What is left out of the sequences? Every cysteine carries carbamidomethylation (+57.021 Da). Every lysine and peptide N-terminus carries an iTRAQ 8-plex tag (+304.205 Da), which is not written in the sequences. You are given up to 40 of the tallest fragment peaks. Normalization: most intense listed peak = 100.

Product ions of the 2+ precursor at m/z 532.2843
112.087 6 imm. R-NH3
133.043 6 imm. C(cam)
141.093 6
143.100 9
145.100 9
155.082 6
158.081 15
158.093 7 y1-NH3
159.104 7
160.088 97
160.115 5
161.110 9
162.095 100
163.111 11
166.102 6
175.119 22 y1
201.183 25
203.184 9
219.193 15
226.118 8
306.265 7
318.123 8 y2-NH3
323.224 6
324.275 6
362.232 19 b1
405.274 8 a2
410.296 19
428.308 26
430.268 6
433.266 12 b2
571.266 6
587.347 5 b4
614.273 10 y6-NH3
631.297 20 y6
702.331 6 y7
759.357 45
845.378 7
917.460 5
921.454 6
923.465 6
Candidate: GAPGAACR [secure]
PTMs: only the fixed ones
Calculated monoisotopic mass: 1062.5547 Da
Share of listed intensity explained: 21%
Backbone bonds with an ion: 4 of 7
Observed mass: 1062.554 Da

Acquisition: Material from Homo sapiens was analysed. For digestion, trypsin was used. Spectra from Q Exactive.